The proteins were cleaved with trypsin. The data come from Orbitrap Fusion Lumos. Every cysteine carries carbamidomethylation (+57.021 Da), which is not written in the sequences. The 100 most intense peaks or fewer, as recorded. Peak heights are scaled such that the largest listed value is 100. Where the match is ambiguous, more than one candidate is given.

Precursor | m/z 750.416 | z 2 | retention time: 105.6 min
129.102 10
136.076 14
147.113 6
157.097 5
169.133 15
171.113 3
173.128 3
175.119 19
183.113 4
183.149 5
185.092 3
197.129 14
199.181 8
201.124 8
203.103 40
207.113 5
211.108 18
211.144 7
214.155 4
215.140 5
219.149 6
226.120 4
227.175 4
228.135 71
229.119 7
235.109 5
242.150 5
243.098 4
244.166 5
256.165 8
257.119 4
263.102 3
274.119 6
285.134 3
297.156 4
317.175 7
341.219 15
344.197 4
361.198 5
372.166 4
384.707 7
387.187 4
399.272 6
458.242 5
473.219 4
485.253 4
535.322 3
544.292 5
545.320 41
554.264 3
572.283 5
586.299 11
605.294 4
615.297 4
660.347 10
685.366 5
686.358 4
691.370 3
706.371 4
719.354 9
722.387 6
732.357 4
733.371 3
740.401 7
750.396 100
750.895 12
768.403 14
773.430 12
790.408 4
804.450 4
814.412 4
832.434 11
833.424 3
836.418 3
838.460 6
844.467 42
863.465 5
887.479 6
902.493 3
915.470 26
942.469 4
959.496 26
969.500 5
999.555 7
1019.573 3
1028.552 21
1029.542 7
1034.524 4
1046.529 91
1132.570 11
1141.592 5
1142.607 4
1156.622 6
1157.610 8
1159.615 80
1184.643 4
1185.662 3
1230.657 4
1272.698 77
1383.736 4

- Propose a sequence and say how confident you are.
  VQILSDALDLAWR
Chance of being right: 99%
Other possibilities: none in contention

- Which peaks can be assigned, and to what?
  internal LS-CO = 173.13, y1 = 175.12, internal LS-H2O = 183.11, internal IL-CO = 199.18, internal LS = 201.12, b2-NH3 = 211.11, internal QI-CO = 214.16, internal IL = 227.18, b2 = 228.14, internal LD = 229.12, internal QI = 242.15, b3 = 341.22, y2 = 361.20, internal LSDA = 387.19, y4 = 545.32, y5 = 660.35, y6 = 773.43, y7 = 844.47, y8-NH3 = 942.47, y8 = 959.50, y9 = 1046.53, y10-H2O = 1141.59, y10 = 1159.62, y11 = 1272.70, y12-NH3 = 1383.74

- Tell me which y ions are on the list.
  y1, y2, y4, y5, y6, y7, y8, y9, y10 and y11.

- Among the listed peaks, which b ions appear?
  b2 and b3.

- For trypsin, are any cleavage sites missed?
  It has none.

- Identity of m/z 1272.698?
  The m/z 1272.698 peak is y11, meaning the last 11 residues (ILSDALDLAWR), charge 1+.